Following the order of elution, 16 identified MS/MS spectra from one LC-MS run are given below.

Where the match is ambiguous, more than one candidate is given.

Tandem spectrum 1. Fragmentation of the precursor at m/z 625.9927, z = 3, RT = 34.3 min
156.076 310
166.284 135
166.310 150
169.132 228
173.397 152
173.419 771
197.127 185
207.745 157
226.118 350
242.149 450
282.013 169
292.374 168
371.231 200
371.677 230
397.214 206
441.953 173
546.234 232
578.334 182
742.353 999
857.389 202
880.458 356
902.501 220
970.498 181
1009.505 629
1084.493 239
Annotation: 546.234 [y4], 742.353 [y6], 371.677 [y6++], 857.389 [y7], 1084.493 [y9], 371.231 [b3], 578.334 [b5-H2O], 902.501 [b8-H2O]
Peptide: EKLPQPVQVDPVTHC[+58.0055]K
Chance of being right: 90%
Neutral mass: 1874.956 Da

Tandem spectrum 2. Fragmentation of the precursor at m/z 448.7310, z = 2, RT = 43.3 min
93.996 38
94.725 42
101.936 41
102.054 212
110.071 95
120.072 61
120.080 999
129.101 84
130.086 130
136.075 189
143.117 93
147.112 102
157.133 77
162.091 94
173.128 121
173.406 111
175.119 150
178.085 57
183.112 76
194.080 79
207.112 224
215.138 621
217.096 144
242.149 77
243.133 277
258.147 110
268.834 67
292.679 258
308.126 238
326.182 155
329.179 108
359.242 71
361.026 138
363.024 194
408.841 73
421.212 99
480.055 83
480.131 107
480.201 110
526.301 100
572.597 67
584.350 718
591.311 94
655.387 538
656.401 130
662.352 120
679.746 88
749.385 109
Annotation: 147.112 [y1], 308.126 [y2], 421.212 [y3], 591.311 [y5], 662.352 [y6], 749.385 [y7], 129.101 [y1-H2O], 130.086 [y1-NH3], 217.096 [b2-H2O], 207.112 [a2], 242.149 [int AVA], 329.179 [int SAVA], 120.080 [imm. F]
Peptide: FSAVALC[+58.0055]K
Chance of being right: 90%
Neutral mass: 895.447 Da

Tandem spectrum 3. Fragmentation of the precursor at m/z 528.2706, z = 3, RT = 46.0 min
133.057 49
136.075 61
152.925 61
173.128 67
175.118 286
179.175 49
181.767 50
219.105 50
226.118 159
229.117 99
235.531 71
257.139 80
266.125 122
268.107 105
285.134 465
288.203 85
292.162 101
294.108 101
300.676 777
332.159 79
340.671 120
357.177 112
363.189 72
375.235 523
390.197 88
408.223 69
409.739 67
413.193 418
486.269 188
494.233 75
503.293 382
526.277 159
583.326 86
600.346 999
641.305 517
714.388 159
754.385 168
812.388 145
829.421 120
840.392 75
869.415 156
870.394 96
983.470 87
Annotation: 175.118 [y1], 288.203 [y2], 375.235 [y3], 503.293 [y4], 600.346 [y5], 300.676 [y5++], 714.388 [y6], 829.421 [y7], 285.134 [b2], 413.193 [b3], 526.277 [b4], 641.305 [b5], 754.385 [b6], 869.415 [b7], 486.269 [y4-NH3], 292.162 [y5-NH3++], 812.388 [y7-NH3], 257.139 [a2], 226.118 [int PQ], 229.117 [int LD], 266.125 [int HQ], 357.177 [int QLD], 494.233 [int HQLD]
Peptide: FHQLDIDNPQSIR
Chance of being right: 99%
Formula: C69H107N21O22
Calculated monoisotopic mass: 1581.7900 Da
Precursor error: +0.0 ppm
Neutral mass: 1581.790 Da

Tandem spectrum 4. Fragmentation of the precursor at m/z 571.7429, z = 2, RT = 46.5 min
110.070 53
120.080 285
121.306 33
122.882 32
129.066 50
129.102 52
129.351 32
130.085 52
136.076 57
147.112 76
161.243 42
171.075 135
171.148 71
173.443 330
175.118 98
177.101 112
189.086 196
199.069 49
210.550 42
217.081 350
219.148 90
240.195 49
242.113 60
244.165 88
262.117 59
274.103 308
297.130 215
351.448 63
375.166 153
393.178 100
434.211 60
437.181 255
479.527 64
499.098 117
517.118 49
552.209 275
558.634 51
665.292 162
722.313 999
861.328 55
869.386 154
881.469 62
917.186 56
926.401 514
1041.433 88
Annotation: 175.118 [y1], 437.181 [y3], 552.209 [y4], 665.292 [y5], 722.313 [y6], 869.386 [y7], 926.401 [y8], 1041.433 [y9], 217.081 [b2], 274.103 [b3], 199.069 [b2-H2O], 189.086 [a2], 262.117 [int GFG], 120.080 [imm. F]
Peptide: TDGFGIDTC[+58.0055]R
Chance of being right: 90%
Neutral mass: 1141.471 Da

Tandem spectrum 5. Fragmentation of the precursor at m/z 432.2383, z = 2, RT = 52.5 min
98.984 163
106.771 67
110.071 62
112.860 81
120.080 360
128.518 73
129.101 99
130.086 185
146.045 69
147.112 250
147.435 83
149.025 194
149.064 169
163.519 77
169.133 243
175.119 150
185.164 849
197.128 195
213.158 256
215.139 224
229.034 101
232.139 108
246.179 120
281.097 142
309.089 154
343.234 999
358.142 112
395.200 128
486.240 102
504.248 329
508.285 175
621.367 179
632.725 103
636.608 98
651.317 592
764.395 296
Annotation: 147.112 [y1], 246.179 [y2], 343.234 [y3], 504.248 [y4], 651.317 [y5], 764.395 [y6], 213.158 [b2], 129.101 [y1-H2O], 130.086 [y1-NH3], 185.164 [a2], 169.133 [int PV-CO], 197.128 [int PV], 309.089 [int FC[+58.0055]], 358.142 [int C[+58.0055]PV], 120.080 [imm. F]
Peptide: VLFC[+58.0055]PVK
Chance of being right: 90%
Neutral mass: 862.462 Da

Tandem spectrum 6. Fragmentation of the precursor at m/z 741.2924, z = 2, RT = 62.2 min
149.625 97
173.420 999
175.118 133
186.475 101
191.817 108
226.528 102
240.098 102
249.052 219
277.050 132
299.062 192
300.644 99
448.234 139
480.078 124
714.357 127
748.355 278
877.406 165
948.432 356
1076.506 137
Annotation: 175.118 [y1], 448.234 [y4], 748.355 [y6], 877.406 [y7], 948.432 [y8], 1076.506 [y9], 277.050 [b2], 249.052 [a2]
Peptide: DC[+58.0055]EQAENWMAAR
Chance of being right: 90%
Neutral mass: 1480.570 Da

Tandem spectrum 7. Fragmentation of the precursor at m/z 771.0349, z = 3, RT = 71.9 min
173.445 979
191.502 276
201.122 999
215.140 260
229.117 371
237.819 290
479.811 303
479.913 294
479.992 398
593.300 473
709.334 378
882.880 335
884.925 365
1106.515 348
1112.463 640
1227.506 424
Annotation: 593.300 [y5], 1112.463 [y9], 1227.506 [y10], 884.925 [y16++], 229.117 [b2], 201.122 [a2]
Peptide: DIQVSSGGVLKDPC[+58.0055]FNPGYEK
Chance of being right: 90%
Neutral mass: 2310.083 Da

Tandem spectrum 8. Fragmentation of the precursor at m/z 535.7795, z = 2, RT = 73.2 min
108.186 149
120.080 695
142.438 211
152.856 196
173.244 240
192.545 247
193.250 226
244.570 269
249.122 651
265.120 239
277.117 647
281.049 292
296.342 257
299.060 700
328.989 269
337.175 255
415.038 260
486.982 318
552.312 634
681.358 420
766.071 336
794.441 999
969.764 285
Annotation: 552.312 [y4], 681.358 [y5], 794.441 [y6], 277.117 [b2], 249.122 [a2], 265.120 [int TY], 120.080 [imm. F]
Peptide: FELELTYR
Chance of being right: 90%
Formula: C50H75N11O15
Calculated monoisotopic mass: 1069.5444 Da
Precursor error: +0.0 ppm
Neutral mass: 1069.544 Da

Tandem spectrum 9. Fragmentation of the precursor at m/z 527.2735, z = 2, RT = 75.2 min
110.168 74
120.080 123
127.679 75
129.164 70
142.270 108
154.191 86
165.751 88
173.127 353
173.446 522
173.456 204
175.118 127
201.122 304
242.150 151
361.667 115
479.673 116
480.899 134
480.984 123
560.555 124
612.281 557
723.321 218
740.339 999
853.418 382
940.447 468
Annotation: 175.118 [y1], 612.281 [y4], 740.339 [y5], 853.418 [y6], 940.447 [y7], 201.122 [b2], 723.321 [y5-NH3], 173.127 [a2], 242.150 [int IQ]
Peptide: LSIQC[+58.0055]YLR
Chance of being right: 90%
Neutral mass: 1052.532 Da

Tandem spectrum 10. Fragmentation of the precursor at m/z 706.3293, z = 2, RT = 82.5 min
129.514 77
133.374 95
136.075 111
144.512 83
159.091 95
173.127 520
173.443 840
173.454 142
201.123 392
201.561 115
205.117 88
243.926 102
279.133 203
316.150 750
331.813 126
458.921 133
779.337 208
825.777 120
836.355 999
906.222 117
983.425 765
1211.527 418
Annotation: 779.337 [y6], 836.355 [y7], 983.425 [y8], 1211.527 [y10], 201.123 [b2], 316.150 [b3], 173.127 [a2]
Peptide: SLDLFGC[+58.0055]EVTNR
Chance of being right: 90%
Neutral mass: 1410.644 Da

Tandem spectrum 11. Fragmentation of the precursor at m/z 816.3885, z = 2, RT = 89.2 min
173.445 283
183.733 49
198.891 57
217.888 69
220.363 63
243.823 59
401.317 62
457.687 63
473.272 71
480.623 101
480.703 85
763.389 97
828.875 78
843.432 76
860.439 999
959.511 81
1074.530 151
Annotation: 763.389 [y6], 860.439 [y7], 959.511 [y8], 1074.530 [y9]
Peptide: EALDEDVPPASFWR
Chance of being right: 90%
Formula: C74H106N18O24
Calculated monoisotopic mass: 1630.7627 Da
Precursor error: -0.2 ppm
Neutral mass: 1630.762 Da

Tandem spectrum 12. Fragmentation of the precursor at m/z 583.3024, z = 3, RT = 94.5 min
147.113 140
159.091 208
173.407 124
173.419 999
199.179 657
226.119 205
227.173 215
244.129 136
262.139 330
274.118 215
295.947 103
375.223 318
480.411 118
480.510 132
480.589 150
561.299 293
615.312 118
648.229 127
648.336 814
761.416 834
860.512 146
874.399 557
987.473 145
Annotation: 147.113 [y1], 262.139 [y2], 375.223 [y3], 561.299 [y4], 648.336 [y5], 761.416 [y6], 227.173 [b2], 874.399 [b7], 987.473 [b8], 244.129 [y2-H2O], 199.179 [a2], 274.118 [int SW], 159.091 [imm. W]
Peptide: ILDKC[+58.0055]NEIISWLDK
Chance of being right: 90%
Neutral mass: 1746.885 Da

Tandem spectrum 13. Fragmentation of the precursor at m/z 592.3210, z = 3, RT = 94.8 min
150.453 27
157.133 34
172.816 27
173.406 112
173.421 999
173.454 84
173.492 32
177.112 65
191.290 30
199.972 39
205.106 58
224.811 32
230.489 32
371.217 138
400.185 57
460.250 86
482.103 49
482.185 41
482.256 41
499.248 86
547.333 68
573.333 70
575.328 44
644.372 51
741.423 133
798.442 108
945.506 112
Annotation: 460.250 [y4], 573.333 [y5], 644.372 [y6], 741.423 [y7], 371.217 [y7++], 798.442 [y8], 945.506 [y9], 157.133 [a2], 499.248 [int PSSQV]
Peptide: LAPSSQVFFGPALDAVR
Chance of being right: 90%
Formula: C82H127N21O23
Calculated monoisotopic mass: 1773.9414 Da
Precursor error: -0.1 ppm
Neutral mass: 1773.941 Da

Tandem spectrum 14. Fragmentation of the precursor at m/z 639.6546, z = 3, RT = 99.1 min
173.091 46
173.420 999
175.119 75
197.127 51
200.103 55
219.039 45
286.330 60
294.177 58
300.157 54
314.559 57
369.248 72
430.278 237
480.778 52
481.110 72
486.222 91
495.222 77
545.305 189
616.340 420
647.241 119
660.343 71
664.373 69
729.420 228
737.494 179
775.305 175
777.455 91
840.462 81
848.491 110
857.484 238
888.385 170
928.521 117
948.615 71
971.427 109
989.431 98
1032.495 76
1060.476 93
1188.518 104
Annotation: 175.119 [y1], 430.278 [y4], 545.305 [y5], 616.340 [y6], 729.420 [y7], 857.484 [y8], 928.521 [y9], 647.241 [b5], 775.305 [b6], 888.385 [b7], 989.431 [b8], 495.222 [b8++], 1060.476 [b9], 1188.518 [b10], 300.157 [y6-NH3++], 840.462 [y8-NH3], 971.427 [b8-H2O], 486.222 [b8-H2O++], 173.091 [int TA], 200.103 [int AQ]
Peptide: C[+58.0055]DRVDQLTAQLADLAAR
Chance of being right: 90%
Neutral mass: 1915.942 Da

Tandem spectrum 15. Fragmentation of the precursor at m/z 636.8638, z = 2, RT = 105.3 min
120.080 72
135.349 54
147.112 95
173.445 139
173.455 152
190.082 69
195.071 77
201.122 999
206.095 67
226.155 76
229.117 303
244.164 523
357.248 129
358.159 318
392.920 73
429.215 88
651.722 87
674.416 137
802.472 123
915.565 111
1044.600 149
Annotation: 147.112 [y1], 244.164 [y2], 357.248 [y3], 674.416 [y6], 802.472 [y7], 915.565 [y8], 1044.600 [y9], 229.117 [b2], 358.159 [b3], 226.155 [y2-H2O], 201.122 [a2], 120.080 [imm. F]
Peptide: DIELQGFLIPK
Chance of being right: 99%
Formula: C60H97N13O17
Calculated monoisotopic mass: 1271.7125 Da
Precursor error: +0.4 ppm
Neutral mass: 1271.713 Da

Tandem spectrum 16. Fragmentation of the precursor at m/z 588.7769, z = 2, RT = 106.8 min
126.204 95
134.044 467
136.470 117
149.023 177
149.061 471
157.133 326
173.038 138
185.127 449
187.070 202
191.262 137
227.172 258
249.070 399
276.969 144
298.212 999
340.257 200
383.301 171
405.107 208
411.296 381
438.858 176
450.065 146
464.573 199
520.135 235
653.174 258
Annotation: 134.044 [y1], 249.070 [y2], 653.174 [y6], 185.127 [b2], 298.212 [b3], 411.296 [b4], 157.133 [a2], 383.301 [a4], 187.070 [int GE], 227.172 [int LL], 340.257 [int LLL], 405.107 [int C[+58.0055]GGE]
Peptide: ALLLLC[+58.0055]GGEDD
Chance of being right: 90%
Neutral mass: 1175.539 Da

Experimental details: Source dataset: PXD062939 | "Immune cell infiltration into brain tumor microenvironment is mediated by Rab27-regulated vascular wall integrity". The sample originates from Mus musculus. Sample conditions: genotype: Rab27a/b double heterozygous; time: 3 months of age. Digestion: trypsin. The mass spectrometer used for acquisition was Orbitrap Fusion.